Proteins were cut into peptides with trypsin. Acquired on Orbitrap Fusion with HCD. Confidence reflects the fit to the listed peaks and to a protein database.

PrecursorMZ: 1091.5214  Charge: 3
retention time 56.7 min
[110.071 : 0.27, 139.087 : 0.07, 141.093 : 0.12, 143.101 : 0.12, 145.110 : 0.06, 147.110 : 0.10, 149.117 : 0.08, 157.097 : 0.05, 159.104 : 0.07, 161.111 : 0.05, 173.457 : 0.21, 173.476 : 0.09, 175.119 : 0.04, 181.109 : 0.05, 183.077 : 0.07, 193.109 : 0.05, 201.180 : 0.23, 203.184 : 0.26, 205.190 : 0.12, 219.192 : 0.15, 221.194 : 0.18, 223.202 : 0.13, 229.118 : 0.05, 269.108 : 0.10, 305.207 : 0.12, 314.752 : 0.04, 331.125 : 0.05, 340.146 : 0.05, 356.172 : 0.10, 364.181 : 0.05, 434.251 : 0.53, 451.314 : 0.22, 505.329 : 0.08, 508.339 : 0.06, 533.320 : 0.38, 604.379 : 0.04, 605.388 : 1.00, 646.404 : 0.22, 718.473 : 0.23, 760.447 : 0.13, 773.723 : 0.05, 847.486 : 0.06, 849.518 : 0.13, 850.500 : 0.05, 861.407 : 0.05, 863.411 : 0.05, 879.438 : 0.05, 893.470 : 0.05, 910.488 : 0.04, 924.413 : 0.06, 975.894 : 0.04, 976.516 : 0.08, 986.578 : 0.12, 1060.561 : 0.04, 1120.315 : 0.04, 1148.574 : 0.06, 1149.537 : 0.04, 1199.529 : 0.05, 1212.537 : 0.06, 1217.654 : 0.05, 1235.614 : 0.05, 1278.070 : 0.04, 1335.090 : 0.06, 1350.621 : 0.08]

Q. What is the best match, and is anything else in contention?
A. (itraq8)-EVINSEDGSDC(cam)GGTDVEFAHMLPGK(itraq8) (99%)

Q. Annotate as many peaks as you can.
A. 605.39 (y3), 434.25 (b1), 533.32 (b2), 110.07 (Imm-H), 718.47 (y4), 451.31 (y1), 646.40 (b3), 849.52 (y5), 760.45 (b4), 986.58 (y6), 356.17 (int FAH), 269.11 (int HM), 1350.62 (b10), 976.52 (b6), 505.33 (a2), 1212.54 (b20++), 1148.57 (b8), 847.49 (b5), 508.34 (y2), 229.12 (int VE), 1235.61 (b9), 331.13 (int NSE), 1278.07 (b21++)

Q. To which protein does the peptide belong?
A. Fibrinogen alpha chain (A0A8D1JIP8), residues 546 to 570; the same sequence is also encoded elsewhere (other genes: 15).

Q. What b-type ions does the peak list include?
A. b1, b2, b3, b4, b5, b6, b8, b9, b10, b20 and b21.

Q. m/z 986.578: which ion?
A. Assignment for m/z 986.578: y6, i.e. the last 6 residues (HMLPGK), charge 1+.

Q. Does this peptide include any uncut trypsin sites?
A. Zero.